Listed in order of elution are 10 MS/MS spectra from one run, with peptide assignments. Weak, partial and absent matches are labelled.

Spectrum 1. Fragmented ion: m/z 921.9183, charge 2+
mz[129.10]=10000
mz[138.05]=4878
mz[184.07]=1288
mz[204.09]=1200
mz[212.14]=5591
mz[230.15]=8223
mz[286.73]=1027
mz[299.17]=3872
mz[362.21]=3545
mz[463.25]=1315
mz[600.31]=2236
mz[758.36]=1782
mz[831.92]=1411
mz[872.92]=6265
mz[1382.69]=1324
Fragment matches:
362.21	y3
463.25	y4
600.31	y5
230.15	b2
129.10	y1-18
1382.69	y12-64
758.36	y13-98^2
212.14	b2-18
299.17	b3-98
872.92	precursor-98^2
Peptide candidates:
1) TKS(ph)IETM(ox)NEIHTSQK, 70%
2) TKSIET(ph)M(ox)NEIHTSQK, 20%
The site of the modification is ambiguous.
Protein match: AIP3 domain-containing protein (C14F11.4, B3WFT8)

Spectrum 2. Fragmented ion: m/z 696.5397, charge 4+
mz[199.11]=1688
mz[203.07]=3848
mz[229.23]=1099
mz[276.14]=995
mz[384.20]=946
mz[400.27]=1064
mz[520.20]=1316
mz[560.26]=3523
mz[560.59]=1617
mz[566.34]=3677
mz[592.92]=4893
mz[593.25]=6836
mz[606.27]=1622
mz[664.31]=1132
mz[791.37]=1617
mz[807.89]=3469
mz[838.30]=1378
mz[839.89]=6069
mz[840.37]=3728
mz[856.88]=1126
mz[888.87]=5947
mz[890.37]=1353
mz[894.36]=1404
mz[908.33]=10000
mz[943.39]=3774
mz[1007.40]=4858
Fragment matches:
400.27	y3
664.31	y5
888.87	y14^2
592.92	y14^3
276.14	b2
520.20	b4
908.33	b8
1007.40	b9
566.34	y5-98
791.37	y13-98^2
839.89	y14-98^2
856.88	y14-64^2
199.11	internal PT
203.07	internal DS
593.25	y14^3+i
Peptide candidates:
1) KM(ox)EDSEDGVPTYC(cam)SNDM(ox)KPS(ph)PKR, 90%
Bond coverage: 6 of 22; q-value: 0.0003; Protein match: JNK-interacting protein (unc-16, P34609); Residues the ladder does not order: K1-M2, E3-D4, S5-G8, P10-K18, P19-S20, P21-R23

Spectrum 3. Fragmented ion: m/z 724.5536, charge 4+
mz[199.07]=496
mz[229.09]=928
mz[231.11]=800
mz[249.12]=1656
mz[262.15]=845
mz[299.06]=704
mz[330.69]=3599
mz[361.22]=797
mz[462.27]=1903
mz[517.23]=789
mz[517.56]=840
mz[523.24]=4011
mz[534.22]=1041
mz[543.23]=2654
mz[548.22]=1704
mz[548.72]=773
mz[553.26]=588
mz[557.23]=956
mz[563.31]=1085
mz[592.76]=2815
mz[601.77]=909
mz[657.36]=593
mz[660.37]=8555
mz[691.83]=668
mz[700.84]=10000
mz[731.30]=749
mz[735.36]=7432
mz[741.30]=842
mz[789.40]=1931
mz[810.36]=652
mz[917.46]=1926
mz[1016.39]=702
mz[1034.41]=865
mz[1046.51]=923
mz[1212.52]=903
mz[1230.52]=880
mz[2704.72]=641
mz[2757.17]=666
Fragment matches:
262.15	y2
361.22	y3
462.27	y4
563.31	y5
660.37	y6
330.69	y6^2
789.40	y7
917.46	y8
1046.51	y9
523.24	y13^3
735.36	y13-98^2
731.30	b6-18
1034.41	b9-98
1230.52	b11-98
249.12	a2
Peptide candidates:
1) EFDKNDSES(ph)PVPS(ph)EKEQEPTTVSR, 70%
2) EFDKNDS(ph)ESPVPS(ph)EKEQEPTTVSR, 20%
The site of the modification is ambiguous.
Protein match: AO13 ankyrin (unc-44, Q17343)

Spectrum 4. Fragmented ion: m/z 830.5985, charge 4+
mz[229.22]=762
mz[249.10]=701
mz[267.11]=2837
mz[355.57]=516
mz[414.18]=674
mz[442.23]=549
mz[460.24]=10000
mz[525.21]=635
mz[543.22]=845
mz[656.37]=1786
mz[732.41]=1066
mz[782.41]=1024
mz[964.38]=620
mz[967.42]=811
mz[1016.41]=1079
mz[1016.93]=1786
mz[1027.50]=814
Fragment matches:
460.24	y4
967.42	y9
267.11	b2
414.18	b3
543.22	b4
1016.41	b17^2
442.23	y4-18
782.41	y8-98
1027.50	y11-98
249.10	b2-18
525.21	b4-18
Peptide candidates:
1) EHFEPEDDHSHVVESQEYSASGS(ph)PVPSEK, 85%
Bond coverage: 6 of 28; Protein match: AO13 ankyrin (unc-44, Q17343); Residues the ladder does not order: E1-H2, P5-E17, Y18-A20, S21-V25, P26-K29

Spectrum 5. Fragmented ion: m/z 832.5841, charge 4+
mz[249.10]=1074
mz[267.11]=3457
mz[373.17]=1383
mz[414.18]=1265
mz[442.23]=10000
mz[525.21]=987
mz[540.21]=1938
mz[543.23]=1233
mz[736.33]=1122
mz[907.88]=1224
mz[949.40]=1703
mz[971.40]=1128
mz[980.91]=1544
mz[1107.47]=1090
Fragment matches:
540.21	y4
736.33	y6
267.11	b2
414.18	b3
543.23	b4
442.23	y4-98
949.40	y9-98
1107.47	y11-98
249.10	b2-18
525.21	b4-18
971.40	b17-18^2
Peptide candidates:
1) EHFEPEDDHSHVVGSQEYSASGS(ph)PVPS(ph)EK, 65%
2) EHFEPEDDHSHVVGSQEYSAS(ph)GSPVPS(ph)EK, 15%
The site of the modification is ambiguous.
Protein match: AO13 ankyrin (unc-44, Q17343)

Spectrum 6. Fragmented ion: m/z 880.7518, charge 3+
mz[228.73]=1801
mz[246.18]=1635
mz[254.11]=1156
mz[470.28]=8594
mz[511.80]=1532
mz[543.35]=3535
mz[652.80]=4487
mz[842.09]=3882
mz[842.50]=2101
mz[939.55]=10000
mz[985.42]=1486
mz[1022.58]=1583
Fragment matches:
246.18	y2
543.35	y5
842.50	y8
939.55	y9
470.28	y9^2
1022.58	y10-98
511.80	y10-98^2
254.11	b2-18
985.42	b9-18
Peptide candidates:
1) (ac)-TQQSDKDASVSETTT(ph)PPTTPVTVK, 30%
2) (ac)-T(ph)QQSDKDASVSETTTPPTTPVTVK, 10%
3) (ac)-TQQS(ph)DKDASVSETTTPPTTPVTVK, 10%
The site of the modification is ambiguous.

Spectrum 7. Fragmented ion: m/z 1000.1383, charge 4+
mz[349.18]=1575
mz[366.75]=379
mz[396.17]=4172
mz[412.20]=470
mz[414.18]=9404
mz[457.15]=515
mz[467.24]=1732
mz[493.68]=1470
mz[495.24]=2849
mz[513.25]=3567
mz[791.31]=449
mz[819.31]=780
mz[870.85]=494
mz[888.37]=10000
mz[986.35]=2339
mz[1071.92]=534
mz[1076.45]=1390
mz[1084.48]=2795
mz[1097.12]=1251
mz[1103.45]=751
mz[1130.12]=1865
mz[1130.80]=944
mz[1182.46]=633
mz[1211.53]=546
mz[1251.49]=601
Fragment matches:
349.18	y3
986.35	y8
493.68	y8^2
1182.46	y10
414.18	b3
513.25	b4
1071.92	b18^2
791.31	y7-98
888.37	y8-98
1084.48	y10-98
1251.49	y11-98
396.17	b3-18
495.24	b4-18
457.15	internal PDDE
Peptide candidates:
1) EHFVPDDEIDSEHM(ox)NESDKYASGS(ph)PVPS(ph)EEDSSR, 40%
2) EHFVPDDEIDSEHM(ox)NESDKYAS(ph)GSPVPS(ph)EEDSSR, 5%
The site of the modification is ambiguous.

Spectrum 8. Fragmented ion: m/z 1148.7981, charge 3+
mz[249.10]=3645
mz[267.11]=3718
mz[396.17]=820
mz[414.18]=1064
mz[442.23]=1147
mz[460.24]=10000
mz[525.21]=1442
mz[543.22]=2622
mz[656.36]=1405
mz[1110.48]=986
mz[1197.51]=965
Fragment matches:
460.24	y4
656.36	y6
1110.48	y10
1197.51	y11
267.11	b2
414.18	b3
543.22	b4
442.23	y4-18
249.10	b2-18
396.17	b3-18
525.21	b4-18
Peptide candidates:
1) EHFEPEDDHS(ph)PVVQTQEYSASES(ph)PVPSEK, 55%
2) EHFEPEDDHS(ph)PVVQTQEYSAS(ph)ESPVPSEK, 15%
3) EHFEPEDDHS(ph)PVVQTQEYS(ph)ASESPVPSEK, 5%
The site of the modification is ambiguous.

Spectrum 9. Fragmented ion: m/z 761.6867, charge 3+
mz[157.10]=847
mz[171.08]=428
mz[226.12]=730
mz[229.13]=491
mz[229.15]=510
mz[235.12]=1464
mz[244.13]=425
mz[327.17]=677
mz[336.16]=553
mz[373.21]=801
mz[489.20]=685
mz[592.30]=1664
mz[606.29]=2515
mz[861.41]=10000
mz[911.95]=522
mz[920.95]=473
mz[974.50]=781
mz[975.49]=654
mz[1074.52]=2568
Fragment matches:
373.21	y3
861.41	y7
974.50	y8
157.10	b2
244.13	b3
235.12	y4-18^2
920.95	y16-98^2
226.12	b3-18
327.17	b4-18
1074.52	b11-98
606.29	b12-98^2
336.16	internal TPH
Peptide candidates:
1) GVSTPHT(ph)PSEVHIPYNNPEK, 55%
2) GVSTPHTPS(ph)EVHIPYNNPEK, 20%
3) GVST(ph)PHTPSEVHIPYNNPEK, 10%
The site of the modification is ambiguous.
Protein match: Calcineurin-interacting protein 2 (cnp-2, Q9U2D6)

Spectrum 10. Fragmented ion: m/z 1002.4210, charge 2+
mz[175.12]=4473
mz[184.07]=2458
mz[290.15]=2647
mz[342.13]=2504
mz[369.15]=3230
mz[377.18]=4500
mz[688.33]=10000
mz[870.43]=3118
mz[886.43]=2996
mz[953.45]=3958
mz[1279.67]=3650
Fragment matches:
175.12	y1
290.15	y2
377.18	y3
688.33	y6
870.43	y8-98
1279.67	y12-98
342.13	b3-17
953.45	precursor-98^2
Peptide candidates:
1) QETST(ph)PQAILS(ph)PVDSDR, 60%
2) QETS(ph)TPQAILS(ph)PVDSDR, 25%
The site of the modification is ambiguous.
Protein match: AO13 ankyrin (unc-44, Q17343)

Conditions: This sample is of Caenorhabditis elegans origin. Recorded for this sample: material: whole animals, neuronal proteins labelled by TurboID; genotype: pan-neuronal pkc-1(A160E) gain of function; pan-neuronal TurboID; time: young adult; extract: streptavidin-enriched proteins, phosphopeptides. Cleavage enzyme: trypsin. Data were collected with HCD fragmentation on Q Exactive HF.